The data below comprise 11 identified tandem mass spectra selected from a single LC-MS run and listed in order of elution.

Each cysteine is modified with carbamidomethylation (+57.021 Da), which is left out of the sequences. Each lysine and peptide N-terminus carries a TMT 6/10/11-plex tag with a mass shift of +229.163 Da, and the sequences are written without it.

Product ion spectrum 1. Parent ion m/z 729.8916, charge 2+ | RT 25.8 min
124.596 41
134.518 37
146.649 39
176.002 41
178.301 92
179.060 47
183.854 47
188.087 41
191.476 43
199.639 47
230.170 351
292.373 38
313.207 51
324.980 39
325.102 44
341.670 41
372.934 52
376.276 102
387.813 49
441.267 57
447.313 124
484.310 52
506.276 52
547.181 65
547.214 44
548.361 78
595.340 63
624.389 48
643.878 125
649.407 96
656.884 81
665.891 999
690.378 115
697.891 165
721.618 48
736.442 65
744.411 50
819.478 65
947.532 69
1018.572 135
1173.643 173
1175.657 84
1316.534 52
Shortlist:
- M(ox)AGAM(ox)STTAK 90%
Precursor neutral mass: 1457.769 Da | Order taken from the database: M1-A2, G3-M5
Peaks accounted for: 230.17 (intact tag), 376.28 (y1), 441.27 (b3-CH4SO), 447.31 (y2), 506.28 (y8++), 548.36 (y3), 649.41 (y4), 697.89 (p-CH4SO++), 736.44 (y5), 819.48 (y6-CH4SO), 947.53 (y8-CH4SO), 1018.57 (y9-CH4SO)

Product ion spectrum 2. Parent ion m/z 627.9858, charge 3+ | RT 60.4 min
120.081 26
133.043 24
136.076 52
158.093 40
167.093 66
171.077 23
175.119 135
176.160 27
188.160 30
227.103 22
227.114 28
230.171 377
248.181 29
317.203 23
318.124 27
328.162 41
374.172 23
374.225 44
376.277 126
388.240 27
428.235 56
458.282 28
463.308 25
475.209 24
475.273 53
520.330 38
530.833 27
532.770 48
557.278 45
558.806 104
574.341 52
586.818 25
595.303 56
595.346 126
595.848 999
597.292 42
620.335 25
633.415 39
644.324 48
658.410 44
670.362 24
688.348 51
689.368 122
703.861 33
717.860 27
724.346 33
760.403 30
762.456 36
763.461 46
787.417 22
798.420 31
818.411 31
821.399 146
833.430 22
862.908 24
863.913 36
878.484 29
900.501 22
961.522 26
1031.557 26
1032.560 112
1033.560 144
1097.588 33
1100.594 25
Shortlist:
- SASVDESRPEFICR 99%
Precursor neutral mass: 1880.936 Da | Order taken from the database: S7-R8, I12-C13
Peaks accounted for: 120.08 (F immonium), 133.04 (C(cam) immonium), 158.09 (y1-NH3), 175.12 (y1), 230.17 (intact tag), 317.20 (b1), 318.12 (y2-NH3), 374.17 (int. PEF), 388.24 (b2), 475.27 (b3), 532.77 (y8++), 574.34 (b4), 595.30 (y4), 597.29 (y9++), 644.32 (b10++), 689.37 (b5), 717.86 (b11++), 724.35 (y5), 818.41 (b6), 821.40 (y6)

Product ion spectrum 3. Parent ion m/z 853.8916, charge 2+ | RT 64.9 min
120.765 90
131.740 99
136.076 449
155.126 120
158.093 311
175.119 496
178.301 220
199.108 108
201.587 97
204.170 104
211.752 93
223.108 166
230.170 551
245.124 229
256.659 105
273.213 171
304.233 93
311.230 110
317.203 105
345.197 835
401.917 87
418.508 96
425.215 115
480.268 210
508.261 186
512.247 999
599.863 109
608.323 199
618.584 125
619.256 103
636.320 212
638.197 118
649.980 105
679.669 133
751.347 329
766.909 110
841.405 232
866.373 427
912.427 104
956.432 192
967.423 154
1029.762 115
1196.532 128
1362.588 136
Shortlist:
- DYQDDTLDSYSR 99%
Precursor neutral mass: 1705.769 Da | Order taken from the database: L7-D8, Y10-S11
Peaks accounted for: 136.08 (Y immonium), 158.09 (y1-NH3), 175.12 (y1), 230.17 (intact tag), 245.12 (y2-NH3), 317.20 (a1), 345.20 (b1), 425.22 (y3), 480.27 (a2), 508.26 (b2), 512.25 (y4), 608.32 (a3), 636.32 (b3), 751.35 (b4), 841.41 (y7), 866.37 (b5), 956.43 (y8), 967.42 (b6), 1362.59 (y11)

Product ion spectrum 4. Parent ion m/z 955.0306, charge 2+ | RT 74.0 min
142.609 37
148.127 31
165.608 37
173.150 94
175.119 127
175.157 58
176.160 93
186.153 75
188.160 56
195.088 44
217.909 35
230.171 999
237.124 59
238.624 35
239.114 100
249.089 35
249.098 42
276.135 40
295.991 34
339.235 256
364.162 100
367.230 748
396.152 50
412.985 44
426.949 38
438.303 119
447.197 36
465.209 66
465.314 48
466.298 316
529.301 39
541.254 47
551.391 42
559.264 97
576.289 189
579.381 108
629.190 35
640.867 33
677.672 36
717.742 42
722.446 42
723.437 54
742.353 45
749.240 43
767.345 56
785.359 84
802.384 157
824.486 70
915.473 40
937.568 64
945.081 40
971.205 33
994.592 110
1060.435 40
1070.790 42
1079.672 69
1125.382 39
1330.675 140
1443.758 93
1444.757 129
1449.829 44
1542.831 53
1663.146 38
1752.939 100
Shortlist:
- HVLSGTLGIPEHTYR 99%
Precursor neutral mass: 1908.047 Da | Order taken from the database: S4-G5, P10-E11, H12-Y14
Peaks accounted for: 175.12 (y1), 230.17 (intact tag), 239.11 (int. HT), 339.24 (a1), 364.16 (int. PEH), 367.23 (b1), 438.30 (a2), 465.21 (int. PEHT), 466.30 (b2), 551.39 (a3), 559.26 (y4-NH3), 576.29 (y4), 579.38 (b3), 723.44 (b5), 785.36 (y6-NH3), 802.38 (y6), 824.49 (b6), 915.47 (y7), 937.57 (b7), 994.59 (b8), 1330.68 (y12), 1443.76 (y13), 1444.76 (y13 M+1), 1542.83 (y14)

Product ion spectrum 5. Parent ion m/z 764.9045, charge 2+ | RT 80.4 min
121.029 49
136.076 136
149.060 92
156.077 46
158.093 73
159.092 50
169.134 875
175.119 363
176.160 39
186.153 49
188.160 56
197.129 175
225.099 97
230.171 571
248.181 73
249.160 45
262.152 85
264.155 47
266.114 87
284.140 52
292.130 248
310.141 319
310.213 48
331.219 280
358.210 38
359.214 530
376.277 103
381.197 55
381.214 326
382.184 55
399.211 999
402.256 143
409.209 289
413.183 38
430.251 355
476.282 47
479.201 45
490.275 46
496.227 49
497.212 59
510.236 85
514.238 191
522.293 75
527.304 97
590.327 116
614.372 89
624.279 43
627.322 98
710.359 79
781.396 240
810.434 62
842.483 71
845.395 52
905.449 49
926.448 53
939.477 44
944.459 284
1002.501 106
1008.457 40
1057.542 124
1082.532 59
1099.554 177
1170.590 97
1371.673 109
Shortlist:
- EAPPWENTSLR 99%
Precursor neutral mass: 1527.794 Da | Order taken from the database: T8-L10
Peaks accounted for: 158.09 (y1-NH3), 159.09 (W immonium), 175.12 (y1), 230.17 (intact tag), 331.22 (a1), 358.21 (y3-NH3), 359.21 (b1), 402.26 (a2), 413.18 (int. PWE), 430.25 (b2), 476.28 (y4), 510.24 (int. PPWE), 527.30 (b3), 590.33 (y5), 624.28 (int. PPWEN), 810.43 (b5), 905.45 (y7), 939.48 (b6), 1002.50 (y8), 1082.53 (y9-NH3), 1099.55 (y9), 1170.59 (y10)

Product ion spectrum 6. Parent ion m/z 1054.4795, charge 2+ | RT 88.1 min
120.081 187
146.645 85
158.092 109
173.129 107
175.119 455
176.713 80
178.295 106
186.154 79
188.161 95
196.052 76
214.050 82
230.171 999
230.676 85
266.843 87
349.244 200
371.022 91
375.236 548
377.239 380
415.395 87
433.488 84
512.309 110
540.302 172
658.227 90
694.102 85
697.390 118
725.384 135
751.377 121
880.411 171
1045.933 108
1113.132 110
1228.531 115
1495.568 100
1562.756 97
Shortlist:
- FYGQSEDGDEFNDSIR 90%
Precursor neutral mass: 2106.944 Da | Order taken from the database: G3-Q4, S5-D9, F11-D13, S14-I15
Peaks accounted for: 120.08 (F immonium), 158.09 (y1-NH3), 175.12 (y1), 230.17 (intact tag), 349.24 (a1), 375.24 (y3), 377.24 (b1), 512.31 (a2), 540.30 (b2), 697.39 (a4), 725.38 (b4), 751.38 (y6), 880.41 (y7), 1228.53 (b9)

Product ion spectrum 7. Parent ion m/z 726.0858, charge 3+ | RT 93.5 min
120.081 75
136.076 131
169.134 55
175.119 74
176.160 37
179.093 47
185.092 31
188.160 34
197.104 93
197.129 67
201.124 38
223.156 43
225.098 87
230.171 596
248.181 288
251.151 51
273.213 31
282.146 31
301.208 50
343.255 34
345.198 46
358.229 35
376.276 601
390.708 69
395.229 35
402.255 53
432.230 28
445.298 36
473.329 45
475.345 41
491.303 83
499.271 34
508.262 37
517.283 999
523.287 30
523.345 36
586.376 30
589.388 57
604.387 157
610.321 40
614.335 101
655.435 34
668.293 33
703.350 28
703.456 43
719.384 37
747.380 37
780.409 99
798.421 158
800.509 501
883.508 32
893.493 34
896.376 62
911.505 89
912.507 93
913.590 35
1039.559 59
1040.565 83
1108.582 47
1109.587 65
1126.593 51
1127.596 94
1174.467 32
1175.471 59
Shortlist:
- ATDPPSLQSHIPVLDK 99%
Precursor neutral mass: 2175.236 Da | Order taken from the database: P5-S6
Peaks accounted for: 169.13 (int. PV-CO), 185.09 (int. PS), 197.10 (int. SH-CO), 197.13 (int. PV), 201.12 (int. SL), 223.16 (int. HI-CO), 225.10 (int. SH), 230.17 (intact tag), 251.15 (int. HI), 273.21 (a1), 282.15 (int. PPS), 301.21 (b1), 376.28 (y1), 395.23 (int. PPSL), 402.26 (b2), 491.30 (y2), 499.27 (b3-H2O), 517.28 (b3), 523.29 (int. PPSLQ), 586.38 (y3-H2O), 604.39 (y3), 610.32 (int. PPSLQS), 614.34 (b4), 703.46 (y4), 780.41 (b6-H2O), 798.42 (b6), 800.51 (y5), 883.51 (a7), 893.49 (b7-H2O), 911.51 (b7), 912.51 (b7 M+1), 913.59 (y6), 1039.56 (b8), 1108.58 (b9-H2O), 1126.59 (b9)

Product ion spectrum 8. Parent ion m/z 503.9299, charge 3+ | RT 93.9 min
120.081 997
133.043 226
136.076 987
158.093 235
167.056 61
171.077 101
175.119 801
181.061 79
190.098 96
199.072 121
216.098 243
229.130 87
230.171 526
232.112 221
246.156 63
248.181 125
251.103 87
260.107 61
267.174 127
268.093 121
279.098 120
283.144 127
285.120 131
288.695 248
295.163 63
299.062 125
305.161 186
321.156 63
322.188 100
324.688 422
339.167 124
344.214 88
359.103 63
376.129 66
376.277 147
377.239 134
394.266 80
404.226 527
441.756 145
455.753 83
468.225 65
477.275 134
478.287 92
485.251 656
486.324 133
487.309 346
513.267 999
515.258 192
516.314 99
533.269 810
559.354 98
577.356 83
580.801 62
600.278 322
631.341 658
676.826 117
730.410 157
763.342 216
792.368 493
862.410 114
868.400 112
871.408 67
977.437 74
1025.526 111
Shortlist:
- FRDVYDYFR 99%
Precursor neutral mass: 1508.768 Da | Order taken from the database: none
Peaks accounted for: 120.08 (F immonium), 136.08 (Y immonium), 158.09 (y1-NH3), 175.12 (y1), 230.17 (intact tag), 251.10 (int. YD-CO), 267.17 (b2++), 279.10 (int. YD), 305.16 (y2-NH3), 322.19 (y2), 324.69 (b3++), 377.24 (b1), 455.75 (b5++), 468.23 (y3-NH3), 485.25 (y3), 513.27 (b6++), 516.31 (b2-NH3), 600.28 (y4), 631.34 (b3-NH3), 730.41 (b4-NH3), 763.34 (y5), 862.41 (y6), 977.44 (y7), 1025.53 (b6)

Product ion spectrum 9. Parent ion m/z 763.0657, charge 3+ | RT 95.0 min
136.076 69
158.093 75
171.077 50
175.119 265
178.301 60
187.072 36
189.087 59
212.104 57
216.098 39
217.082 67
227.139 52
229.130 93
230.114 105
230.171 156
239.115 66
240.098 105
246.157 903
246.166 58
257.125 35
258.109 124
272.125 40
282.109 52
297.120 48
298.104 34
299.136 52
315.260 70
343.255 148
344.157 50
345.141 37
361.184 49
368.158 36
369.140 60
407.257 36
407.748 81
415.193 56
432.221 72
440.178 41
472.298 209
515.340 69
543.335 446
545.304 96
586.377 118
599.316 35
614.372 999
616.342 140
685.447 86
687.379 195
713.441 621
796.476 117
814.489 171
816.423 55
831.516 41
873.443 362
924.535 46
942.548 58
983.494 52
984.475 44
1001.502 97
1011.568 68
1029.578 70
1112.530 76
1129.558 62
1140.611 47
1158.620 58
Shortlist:
- LEAAVTQSEQQGEAALADAR 99%
Precursor neutral mass: 2286.175 Da | Order taken from the database: none
Peaks accounted for: 158.09 (y1-NH3), 175.12 (y1), 187.07 (int. GE), 189.09 (int. SE-CO), 212.10 (int. TQ-H2O), 216.10 (int. QS), 217.08 (int. SE), 229.13 (y2-NH3), 230.11 (int. TQ), 230.17 (intact tag), 240.10 (int. EQ-H2O), 246.16 (y2), 257.13 (int. QQ), 258.11 (int. EQ), 272.13 (int. EAA), 315.26 (a1), 343.26 (b1), 344.16 (y3-NH3), 345.14 (int. QSE), 361.18 (y3), 415.19 (y4-NH3), 432.22 (y4), 472.30 (b2), 515.34 (a3), 543.34 (b3), 545.30 (y5), 586.38 (a4), 599.32 (y6-NH3), 614.37 (b4), 616.34 (y6), 685.45 (a5), 687.38 (y7), 713.44 (b5), 796.48 (b6-H2O), 814.49 (b6), 816.42 (y8), 873.44 (y9), 924.54 (b7-H2O), 942.55 (b7), 983.49 (y10-H2O), 984.48 (y10-NH3), 1001.50 (y10), 1011.57 (b8-H2O), 1029.58 (b8), 1112.53 (y11-NH3), 1129.56 (y11), 1140.61 (b9-H2O), 1158.62 (b9)

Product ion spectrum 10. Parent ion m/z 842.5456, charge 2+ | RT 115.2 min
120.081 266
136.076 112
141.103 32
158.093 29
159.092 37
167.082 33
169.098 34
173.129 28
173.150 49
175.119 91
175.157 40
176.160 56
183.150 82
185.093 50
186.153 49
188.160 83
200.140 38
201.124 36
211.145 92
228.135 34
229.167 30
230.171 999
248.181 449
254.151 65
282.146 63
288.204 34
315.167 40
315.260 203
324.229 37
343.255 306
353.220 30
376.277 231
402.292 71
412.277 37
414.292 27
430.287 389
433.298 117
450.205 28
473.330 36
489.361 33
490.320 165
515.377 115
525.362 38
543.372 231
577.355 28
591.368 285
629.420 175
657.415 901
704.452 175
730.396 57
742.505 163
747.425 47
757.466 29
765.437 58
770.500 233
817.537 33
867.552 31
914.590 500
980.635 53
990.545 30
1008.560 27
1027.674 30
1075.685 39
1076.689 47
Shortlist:
- LSLNIPIITGGK 99%
Precursor neutral mass: 1683.077 Da | Order taken from the database: none
Peaks accounted for: 173.13 (int. SL-CO), 183.15 (int. IP-CO), 200.14 (int. LN-CO), 201.12 (int. SL), 211.15 (int. IP), 228.14 (int. LN), 230.17 (intact tag), 315.17 (int. SLN), 315.26 (a1), 324.23 (int. IPI), 343.26 (b1), 376.28 (y1), 402.29 (a2), 412.28 (b2-H2O), 430.29 (b2), 433.30 (y2), 490.32 (y3), 515.38 (a3), 525.36 (b3-H2O), 543.37 (b3), 591.37 (y4), 629.42 (a4), 657.42 (b4), 704.45 (y5), 742.51 (a5), 770.50 (b5), 817.54 (y6), 867.55 (b6), 914.59 (y7), 980.64 (b7), 1027.67 (y8), 1076.69 (b8-NH3)

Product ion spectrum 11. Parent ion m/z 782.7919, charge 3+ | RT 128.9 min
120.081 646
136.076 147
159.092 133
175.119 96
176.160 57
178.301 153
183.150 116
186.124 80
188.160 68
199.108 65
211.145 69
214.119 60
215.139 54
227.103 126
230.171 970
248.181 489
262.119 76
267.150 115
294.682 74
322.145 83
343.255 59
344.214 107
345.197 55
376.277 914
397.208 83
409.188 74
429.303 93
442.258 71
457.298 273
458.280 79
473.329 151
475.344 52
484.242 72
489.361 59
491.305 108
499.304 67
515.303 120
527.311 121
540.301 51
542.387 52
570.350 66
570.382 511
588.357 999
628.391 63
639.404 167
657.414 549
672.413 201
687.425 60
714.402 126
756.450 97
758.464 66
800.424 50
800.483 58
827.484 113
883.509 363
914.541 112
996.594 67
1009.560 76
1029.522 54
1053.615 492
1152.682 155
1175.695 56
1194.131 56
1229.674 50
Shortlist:
- NLISPELGVVFFNVPDK 99%
Precursor neutral mass: 2345.354 Da | Order taken from the database: P5-E6, V10-N13
Peaks accounted for: 120.08 (F immonium), 186.12 (int. NV-CO), 199.11 (int. PE-CO), 214.12 (int. NV), 227.10 (int. PE), 230.17 (intact tag), 262.12 (int. FN), 294.68 (y3++), 344.21 (b1), 376.28 (y1), 397.21 (int. PELG), 409.19 (int. FFN), 429.30 (a2), 457.30 (b2), 491.31 (y2), 542.39 (a3), 570.35 (y3-H2O), 570.38 (b3), 588.36 (y3), 639.40 (b4-H2O), 657.41 (b4), 687.43 (y4), 883.51 (b6), 996.59 (b7), 1053.62 (b8), 1152.68 (b9)

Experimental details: The sample was prepared from Mus musculus. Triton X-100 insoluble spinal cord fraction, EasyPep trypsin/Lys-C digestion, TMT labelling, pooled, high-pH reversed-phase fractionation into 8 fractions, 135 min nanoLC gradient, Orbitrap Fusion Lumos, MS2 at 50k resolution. Conditions of this sample: material: spinal cord, Triton X-100 insoluble fraction; extract: 0.5% Triton X-100 insoluble fraction. The proteins underwent trypsin digestion. The spectra were recorded on Orbitrap Fusion Lumos.